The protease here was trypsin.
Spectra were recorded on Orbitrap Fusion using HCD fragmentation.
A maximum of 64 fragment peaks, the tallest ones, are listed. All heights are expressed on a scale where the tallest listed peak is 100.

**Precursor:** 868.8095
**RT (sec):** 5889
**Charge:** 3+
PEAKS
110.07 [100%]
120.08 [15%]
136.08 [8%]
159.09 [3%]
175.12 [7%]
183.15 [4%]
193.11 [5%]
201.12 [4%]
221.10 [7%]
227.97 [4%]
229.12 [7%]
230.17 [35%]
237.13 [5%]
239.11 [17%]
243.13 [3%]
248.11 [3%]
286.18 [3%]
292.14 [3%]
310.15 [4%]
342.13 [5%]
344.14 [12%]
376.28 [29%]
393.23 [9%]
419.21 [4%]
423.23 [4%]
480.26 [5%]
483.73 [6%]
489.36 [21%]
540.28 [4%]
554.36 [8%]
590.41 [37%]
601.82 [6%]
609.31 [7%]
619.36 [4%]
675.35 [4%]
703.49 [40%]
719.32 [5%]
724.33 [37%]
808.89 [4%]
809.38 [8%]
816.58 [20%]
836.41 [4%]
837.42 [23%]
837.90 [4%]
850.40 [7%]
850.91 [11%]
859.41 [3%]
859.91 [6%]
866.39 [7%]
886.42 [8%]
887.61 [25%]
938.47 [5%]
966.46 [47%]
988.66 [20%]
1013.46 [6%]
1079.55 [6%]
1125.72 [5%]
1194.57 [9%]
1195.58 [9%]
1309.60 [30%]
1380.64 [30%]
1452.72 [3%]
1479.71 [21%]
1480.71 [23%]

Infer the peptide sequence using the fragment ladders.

Precursor m/z = 868.8095, charge = 3+, neutral mass = 2603.407 Da.

Stepping through the y ions from the C-terminus, beginning from water plus a proton (19.018):
y1 376.28: +357.26 = K(+229.16)
y2 489.36: +113.08 = L/I
y3 590.41: +101.05 = T
y4 703.49: +113.08 = L/I
y5 816.58: +113.09 = L/I
y6 887.61: +71.03 = A
y7 988.66: +101.05 = T
y8 1125.72: +137.06 = H
Going from the last y ion to the whole peptide (MH+): 1478.69 = unidentified residues

In the b series, reading runs from the N-terminus and begins at a proton (1.007):
b1 393.23: +392.22 = Y with the terminal +229.16
b2 480.26: +87.03 = S
b3 609.31: +129.05 = E
b4 724.33: +115.02 = D
b5 837.42: +113.09 = L/I
b6 966.46: +129.04 = E
b7 1079.55: +113.09 = L/I
b8 1194.57: +115.02 = D
b9 1309.60: +115.03 = D
b10 1380.64: +71.04 = A
b11 1479.71: +99.07 = V

Matched to [TMT6plex]-YSEDLELDDAVHTAILTLK[TMT6plex], 2603.410 Da calc. The masses do not tell L from I, so that choice is not read from the ladders.

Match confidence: 99%
Fragment ions: imm. H (110.07) | imm. Y (136.08) | internal DL-CO (201.12) | internal HT-H2O (221.10) | internal DL (229.12) | intact tag (230.17) | internal VH (237.13) | internal HT (239.11) | internal LE (243.13) | internal TAI (286.18) | internal HTA-H2O (292.14) | internal HTA (310.15) | internal LDD (344.14) | y1 (376.28) | b1 (393.23) | internal HTAI (423.23) | b2 (480.26) | y2 (489.36) | y8-H2O^2 (554.36) | y3 (590.41) | b3 (609.31) | y4 (703.49) | b4 (724.33) | b12^2 (808.89) | y5 (816.58) | b5 (837.42) | b13-H2O^2 (850.40) | b13-H2O^2 M+1 (850.91) | b13^2 (859.41) | b13^2 M+1 (859.91) | y6 (887.61) | a6 (938.47) | b6 (966.46) | y7 (988.66) | b7 (1079.55) | y8 (1125.72) | b8 (1194.57) | b8 M+1 (1195.58) | b9 (1309.60) | b10 (1380.64) | b11 (1479.71) | b11 M+1 (1480.71)